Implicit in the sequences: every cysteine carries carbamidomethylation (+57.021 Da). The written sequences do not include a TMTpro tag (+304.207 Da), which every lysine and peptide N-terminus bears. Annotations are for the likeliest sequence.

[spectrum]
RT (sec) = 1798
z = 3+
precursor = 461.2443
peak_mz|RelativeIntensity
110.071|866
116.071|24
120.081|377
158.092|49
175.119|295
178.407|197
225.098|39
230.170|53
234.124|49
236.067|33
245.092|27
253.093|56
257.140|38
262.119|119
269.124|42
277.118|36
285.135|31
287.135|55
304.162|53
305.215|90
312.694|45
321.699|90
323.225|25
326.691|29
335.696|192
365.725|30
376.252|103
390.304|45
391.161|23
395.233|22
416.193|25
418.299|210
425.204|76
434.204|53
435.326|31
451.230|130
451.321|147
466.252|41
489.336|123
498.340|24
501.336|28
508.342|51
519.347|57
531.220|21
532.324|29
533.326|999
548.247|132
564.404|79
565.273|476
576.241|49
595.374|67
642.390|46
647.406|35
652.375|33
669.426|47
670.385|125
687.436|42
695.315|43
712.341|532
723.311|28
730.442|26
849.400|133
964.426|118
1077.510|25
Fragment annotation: 175.119 is y1 +R; 304.162 is y2 +E; 451.230 is y3 +F; 565.273 is y4 +N; 712.341 is y5 +F; 849.400 is y6 +H; 425.204 is y6^2+; 964.426 is y7 +D; 418.299 is b1 +L; 533.326 is b2 +D; 670.385 is b3 +H; 335.696 is b3^2+; 466.252 is b5^2+ +FN; 158.092 is y1-17; 287.135 is y2-17; 434.204 is y3-17; 548.247 is y4-17; 695.315 is y5-17; 652.375 is b3-18; 326.691 is b3-18^2+; 390.304 is a1; 642.390 is a3; 225.098 is int. DH-28; 234.124 is int. FN-28; 253.093 is int. DH; 257.140 is int. HF-28; 262.119 is int. FN; 277.118 is int. FE; 285.135 is int. HF; 391.161 is int. NFE; 110.071 is H immonium; 120.081 is F immonium; 305.215 is intact tag
Interpretation: LDHFNFER
Assignment confidence: very high, 99%
Could also be: n/a
PTMs: only the fixed ones
Calculated mass: 1380.7111 Da
Precursor error: -0.0 ppm
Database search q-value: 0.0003
From protein: Dipeptidyl peptidase 2 (DPP7, Q9UHL4)
Residues: 40-47
Precursor neutral mass: 1380.711 Da
Residues whose order the peaks leave open: none

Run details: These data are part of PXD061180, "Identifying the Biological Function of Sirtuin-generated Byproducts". The specimen is from Homo sapiens. Conditions of this sample: strain: HCT116; material: cell lysate; extract: soluble fraction after 48-58 °C heat gradient; multiplexed treatments: water control, O-acetyl-ADP-ribose, ADP-ribose, nicotinamide, NAD, AMP (1 mM each). Proteins were digested with trypsin. Instrument = Orbitrap Fusion Lumos; fragmentation = HCD.